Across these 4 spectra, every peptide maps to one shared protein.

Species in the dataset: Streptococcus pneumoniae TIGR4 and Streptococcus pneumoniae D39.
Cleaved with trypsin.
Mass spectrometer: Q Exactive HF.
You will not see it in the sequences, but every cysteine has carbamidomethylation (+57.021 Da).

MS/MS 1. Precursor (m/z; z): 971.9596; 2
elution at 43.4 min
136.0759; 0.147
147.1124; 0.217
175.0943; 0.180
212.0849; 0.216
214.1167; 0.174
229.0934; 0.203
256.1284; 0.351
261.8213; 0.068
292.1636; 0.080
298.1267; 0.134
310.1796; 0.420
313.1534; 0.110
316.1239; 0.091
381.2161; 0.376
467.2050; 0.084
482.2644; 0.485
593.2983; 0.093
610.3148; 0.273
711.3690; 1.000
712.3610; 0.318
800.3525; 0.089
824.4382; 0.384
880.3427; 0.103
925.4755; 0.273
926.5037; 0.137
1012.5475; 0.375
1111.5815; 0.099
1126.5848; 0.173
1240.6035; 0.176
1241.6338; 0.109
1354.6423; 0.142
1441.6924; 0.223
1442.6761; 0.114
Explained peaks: imm Y 136.0759, y1+ 147.1124, int. VN 214.1167, int. NN 229.0934, b3-H2O+ 256.1284, y2-H2O+ 292.1636, y2+ 310.1796, int. NNS 316.1239, y3+ 381.2161, y4+ 482.2644, y5-NH3+ 593.2983, y5+ 610.3148, y6+ 711.3690, y7+ 824.4382, y9+ 1012.5475, y10+ 1126.5848, y11+ 1240.6035, y12+ 1354.6423, y13+ 1441.6924
Rank 1: SSVNNSNNNSTITQTAYK, probability 99%

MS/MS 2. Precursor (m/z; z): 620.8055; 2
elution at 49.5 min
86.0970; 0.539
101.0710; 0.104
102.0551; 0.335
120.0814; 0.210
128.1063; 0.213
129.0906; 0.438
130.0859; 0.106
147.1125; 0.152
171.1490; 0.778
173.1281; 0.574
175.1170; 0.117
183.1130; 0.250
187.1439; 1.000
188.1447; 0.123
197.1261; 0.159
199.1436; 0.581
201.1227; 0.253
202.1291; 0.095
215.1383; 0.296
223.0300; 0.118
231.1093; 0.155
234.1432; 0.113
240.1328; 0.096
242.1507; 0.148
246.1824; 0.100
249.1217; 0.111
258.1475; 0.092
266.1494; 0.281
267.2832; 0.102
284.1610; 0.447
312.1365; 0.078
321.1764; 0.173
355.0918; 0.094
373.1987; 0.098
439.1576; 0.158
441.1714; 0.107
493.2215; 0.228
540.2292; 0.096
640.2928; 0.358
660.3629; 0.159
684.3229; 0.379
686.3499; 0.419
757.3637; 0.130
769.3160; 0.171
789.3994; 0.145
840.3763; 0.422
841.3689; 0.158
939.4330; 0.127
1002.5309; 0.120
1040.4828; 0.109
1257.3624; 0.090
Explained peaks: imm E 102.0551, imm F 120.0814, y1-NH3+ 130.0859, y1+ 147.1125, a2+ 173.1281, b2-H2O+ 183.1130, b2+ 201.1227, y2+ 234.1432, b3-H2O+ 284.1610, y6-NH3++ 312.1365, y3+ 321.1764, y5+ 493.2215, y6+ 640.2928, y8+ 840.3763, y9+ 939.4330, y10+ 1040.4828
Rank 1: VTTVAEFGDSSK, probability 99%

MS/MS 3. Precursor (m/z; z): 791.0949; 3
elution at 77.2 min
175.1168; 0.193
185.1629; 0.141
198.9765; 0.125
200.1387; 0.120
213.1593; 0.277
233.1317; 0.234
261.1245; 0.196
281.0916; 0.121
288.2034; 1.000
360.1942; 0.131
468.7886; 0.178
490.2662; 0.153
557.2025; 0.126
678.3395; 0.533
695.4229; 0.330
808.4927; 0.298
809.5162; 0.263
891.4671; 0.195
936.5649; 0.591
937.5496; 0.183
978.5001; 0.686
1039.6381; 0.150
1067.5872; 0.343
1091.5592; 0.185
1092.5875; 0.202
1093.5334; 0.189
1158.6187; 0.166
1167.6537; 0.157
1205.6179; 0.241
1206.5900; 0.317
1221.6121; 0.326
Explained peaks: y1+ 175.1168, y2+ 288.2034, b9++ 468.7886, y4+ 490.2662, y6+ 678.3395, b7+ 695.4229, b8+ 808.4927, y8+ 891.4671, b9+ 936.5649, y9+ 978.5001, b10+ 1067.5872, y10+ 1091.5592, y11+ 1205.6179
Rank 1: VTRPALGIQMVNLSNVSTSDIR, probability 99%

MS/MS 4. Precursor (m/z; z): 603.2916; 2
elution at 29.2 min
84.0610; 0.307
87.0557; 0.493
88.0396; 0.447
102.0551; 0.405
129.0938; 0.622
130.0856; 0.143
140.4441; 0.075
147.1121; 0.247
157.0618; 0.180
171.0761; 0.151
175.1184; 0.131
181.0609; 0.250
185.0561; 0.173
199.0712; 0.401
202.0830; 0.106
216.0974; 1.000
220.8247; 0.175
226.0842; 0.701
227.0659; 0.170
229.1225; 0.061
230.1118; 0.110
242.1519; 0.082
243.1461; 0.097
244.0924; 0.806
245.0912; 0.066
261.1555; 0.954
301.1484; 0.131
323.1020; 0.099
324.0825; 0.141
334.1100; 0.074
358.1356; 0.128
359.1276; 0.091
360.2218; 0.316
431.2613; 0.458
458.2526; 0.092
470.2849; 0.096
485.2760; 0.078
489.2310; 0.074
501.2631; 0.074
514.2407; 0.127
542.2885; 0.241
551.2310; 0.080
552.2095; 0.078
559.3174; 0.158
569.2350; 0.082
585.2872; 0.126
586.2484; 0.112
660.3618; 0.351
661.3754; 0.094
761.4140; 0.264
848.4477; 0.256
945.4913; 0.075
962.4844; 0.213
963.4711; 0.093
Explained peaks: a1+ 87.0557, imm E 102.0551, y1-NH3+ 130.0856, y1+ 147.1121, int. NS 202.0830, a2+ 216.0974, b2-H2O+ 226.0842, b2-NH3+ 227.0659, int. TQ 230.1118, y2-H2O+ 243.1461, b2+ 244.0924, y2+ 261.1555, int. TQA 301.1484, b3+ 358.1356, y3+ 360.2218, y4+ 431.2613, y5-NH3+ 542.2885, y5+ 559.3174, y6+ 660.3618, y7+ 761.4140, y8+ 848.4477, y9+ 962.4844
Rank 1: NENSTTQAVNK, probability 99%

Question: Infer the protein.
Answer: Serine protease (SPD_2068, A0A0H2ZQD7, Streptococcus pneumoniae).

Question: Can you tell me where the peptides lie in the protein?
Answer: SSVNNSNNNSTITQTAYK (39-56), NENSTTQAVNK (57-67), VTTVAEFGDSSK (163-174), VTRPALGIQMVNLSNVSTSDIR (286-307).

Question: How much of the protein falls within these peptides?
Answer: Sequence coverage: 63/393 residues, 16%.